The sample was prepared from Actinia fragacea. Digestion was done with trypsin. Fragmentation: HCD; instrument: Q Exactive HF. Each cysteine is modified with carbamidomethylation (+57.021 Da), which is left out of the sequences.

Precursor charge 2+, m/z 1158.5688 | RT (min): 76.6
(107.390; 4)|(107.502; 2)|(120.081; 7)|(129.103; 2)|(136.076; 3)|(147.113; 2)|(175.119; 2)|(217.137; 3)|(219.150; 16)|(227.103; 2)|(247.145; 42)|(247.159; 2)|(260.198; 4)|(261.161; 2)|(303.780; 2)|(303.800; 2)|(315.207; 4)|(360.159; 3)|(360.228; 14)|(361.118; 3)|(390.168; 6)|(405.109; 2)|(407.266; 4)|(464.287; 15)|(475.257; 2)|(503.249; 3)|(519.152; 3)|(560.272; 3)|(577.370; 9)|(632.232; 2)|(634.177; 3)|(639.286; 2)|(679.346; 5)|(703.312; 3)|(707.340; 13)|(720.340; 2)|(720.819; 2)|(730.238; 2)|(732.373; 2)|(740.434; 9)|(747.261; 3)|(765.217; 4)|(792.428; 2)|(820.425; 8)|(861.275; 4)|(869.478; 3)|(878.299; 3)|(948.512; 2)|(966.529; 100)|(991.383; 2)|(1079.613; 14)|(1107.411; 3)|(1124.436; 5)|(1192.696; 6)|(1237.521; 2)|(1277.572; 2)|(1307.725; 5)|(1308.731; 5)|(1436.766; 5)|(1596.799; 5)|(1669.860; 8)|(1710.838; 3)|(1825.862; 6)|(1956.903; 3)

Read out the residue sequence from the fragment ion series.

The neutral mass calculated from the precursor m/z 1158.5688 and charge 2+ is 2315.123 Da.

The y ions, taken from the C-terminus, build up from water plus a proton (19.018):
y1 147.113: +128.095 = K
y2 260.198: +113.085 = L/I
y3 407.266: +147.068 = F
y4 464.287: +57.021 = G
y5 577.370: +113.083 = L/I
y6 740.434: +163.064 = Y
y7 869.478: +129.044 = E
y8 966.529: +97.051 = P
y9 1079.613: +113.084 = L/I
y10 1192.696: +113.083 = L/I
y11 1307.725: +115.029 = D
y12 1436.766: +129.041 = E
y13 1596.799: +160.033 = C(+57.02)
y14 1710.838: +114.039 = N
y15 1825.862: +115.024 = D
y16 1956.903: +131.041 = M
Interval from the last y ion to the full peptide (MH+): 359.23 = a stretch of undetermined residues

Reading the b ions from the N-terminus, with a proton (1.007) as the start:
b2 247.145: +246.138 = a gap consistent with F + V
b3 360.228: +113.083 = L/I
b? 720.340: +360.112 = a stretch of undetermined residues
b? 1124.436: +404.096 = a stretch of undetermined residues
b? 1237.521: +113.085 = L/I

Putting the steps together: {246.138}LMDNCEDLLPEYLGFLK. This is not a full sequence. L = Leu or Ile.

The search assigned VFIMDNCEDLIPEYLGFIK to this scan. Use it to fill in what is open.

VF weighs 246.137, for the gap of 246.138.
Its calculated mass is 2315.122 Da, and the precursor gives 2315.123.

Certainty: 0.99
Marked peaks:
m/z 147.113: y1
m/z 260.198: y2
m/z 407.266: y3
m/z 464.287: y4
m/z 577.370: y5
m/z 740.434: y6
m/z 869.478: y7
m/z 966.529: y8
m/z 1079.613: y9
m/z 1192.696: y10
m/z 1307.725: y11
m/z 1436.766: y12
m/z 1596.799: y13
m/z 1710.838: y14
m/z 1825.862: y15
m/z 1956.903: y16
m/z 247.145: b2
m/z 360.228: b3
m/z 720.340: b6
m/z 1124.436: b9
m/z 1237.521: b10
m/z 129.103: y1-H2O
m/z 948.512: y8-H2O
m/z 703.312: b6-NH3
m/z 1107.411: b9-NH3
m/z 219.150: a2
m/z 227.103: int. PE
m/z 261.161: int. FI
m/z 360.159: int. IMD
m/z 361.118: int. MDN
m/z 390.168: int. PEY
m/z 405.109: int. CED
m/z 503.249: int. IPEY
m/z 519.152: int. DNCE
m/z 560.272: int. PEYLG
m/z 707.340: int. PEYLGF
m/z 120.081: Imm-F
m/z 136.076: Imm-Y
m/z 1308.731: y11 isotope